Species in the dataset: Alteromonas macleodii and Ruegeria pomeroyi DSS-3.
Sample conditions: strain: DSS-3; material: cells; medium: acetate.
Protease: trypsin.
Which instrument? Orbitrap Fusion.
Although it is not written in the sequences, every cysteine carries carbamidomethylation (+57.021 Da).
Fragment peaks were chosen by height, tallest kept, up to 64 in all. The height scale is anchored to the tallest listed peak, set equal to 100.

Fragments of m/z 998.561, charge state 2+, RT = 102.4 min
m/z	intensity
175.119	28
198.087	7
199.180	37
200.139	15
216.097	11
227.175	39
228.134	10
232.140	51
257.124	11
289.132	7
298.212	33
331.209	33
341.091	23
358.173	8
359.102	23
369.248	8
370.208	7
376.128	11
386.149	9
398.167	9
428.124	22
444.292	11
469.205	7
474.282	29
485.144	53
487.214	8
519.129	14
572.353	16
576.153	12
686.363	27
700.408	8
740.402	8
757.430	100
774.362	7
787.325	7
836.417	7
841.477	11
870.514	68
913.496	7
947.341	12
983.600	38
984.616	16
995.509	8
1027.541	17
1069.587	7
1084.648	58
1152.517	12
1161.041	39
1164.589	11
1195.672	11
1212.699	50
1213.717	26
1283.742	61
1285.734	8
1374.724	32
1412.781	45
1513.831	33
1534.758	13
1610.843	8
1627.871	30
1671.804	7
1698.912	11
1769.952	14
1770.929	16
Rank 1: IIAANTEAQTLLGQQIVGR
Confidence in the match: very high
Elemental formula: C86H150N26O28
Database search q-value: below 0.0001
From protein: histidine kinase (SPO1947, Q5LS23)
Residues: 26-44
Species: Ruegeria pomeroyi
Stretches of unproven order: none
Interpreted peaks:
175.12  y1
198.09  int(NT-H2O)
199.18  a2
216.10  int(NT)
227.18  b2
232.14  y2
257.12  int(QQ)
298.21  b3
331.21  y3
358.17  int(AANT)
369.25  b4
370.21  int(QQI)
444.29  y4
572.35  y5
700.41  y6
740.40  y7-NH3
757.43  y7
870.51  y8
983.60  y9
995.51  b10-H2O
1084.65  y10
1195.67  y11-NH3
1212.70  y11
1283.74  y12
1412.78  y13
1513.83  y14
1610.84  y15-NH3
1627.87  y15
1698.91  y16
1769.95  y17